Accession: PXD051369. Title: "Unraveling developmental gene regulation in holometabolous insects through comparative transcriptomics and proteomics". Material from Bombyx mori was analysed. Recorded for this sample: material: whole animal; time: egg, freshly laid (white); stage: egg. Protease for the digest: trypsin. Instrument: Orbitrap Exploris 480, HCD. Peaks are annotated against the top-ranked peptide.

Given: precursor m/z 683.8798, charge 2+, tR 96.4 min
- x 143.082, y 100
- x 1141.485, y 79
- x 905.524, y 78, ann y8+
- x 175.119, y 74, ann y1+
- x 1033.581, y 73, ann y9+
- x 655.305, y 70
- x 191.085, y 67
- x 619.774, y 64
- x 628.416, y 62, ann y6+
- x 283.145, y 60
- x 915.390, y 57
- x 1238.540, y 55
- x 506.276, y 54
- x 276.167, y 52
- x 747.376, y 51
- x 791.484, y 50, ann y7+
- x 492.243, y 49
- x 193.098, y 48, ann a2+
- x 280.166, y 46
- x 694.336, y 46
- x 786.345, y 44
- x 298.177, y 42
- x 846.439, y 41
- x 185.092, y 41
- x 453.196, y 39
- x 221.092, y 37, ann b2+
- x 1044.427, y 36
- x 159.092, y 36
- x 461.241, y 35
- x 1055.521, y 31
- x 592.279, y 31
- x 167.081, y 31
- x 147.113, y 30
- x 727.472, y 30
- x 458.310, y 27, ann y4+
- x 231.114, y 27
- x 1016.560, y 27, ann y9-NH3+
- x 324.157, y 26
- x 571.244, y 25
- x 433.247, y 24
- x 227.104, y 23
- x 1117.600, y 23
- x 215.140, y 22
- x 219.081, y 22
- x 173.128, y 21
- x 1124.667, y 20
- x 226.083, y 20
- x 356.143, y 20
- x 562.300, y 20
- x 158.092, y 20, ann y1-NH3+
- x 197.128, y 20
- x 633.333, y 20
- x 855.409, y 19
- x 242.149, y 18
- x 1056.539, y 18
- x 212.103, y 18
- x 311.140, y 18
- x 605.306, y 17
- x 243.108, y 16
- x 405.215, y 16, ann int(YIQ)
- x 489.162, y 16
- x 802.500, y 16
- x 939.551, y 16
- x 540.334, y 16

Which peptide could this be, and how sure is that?
1) GYIQNYGLGLIR, 0.99
Likely interfering peptide: SMPSIYMPPEEMYSETR [z=3] - b2+ 219.081, y2+ 276.167, y4+ 492.243, y5+ 655.305, y6+ 786.345, y7+ 915.390, y8+ 1044.427, y9+ 1141.485, y10+ 1238.540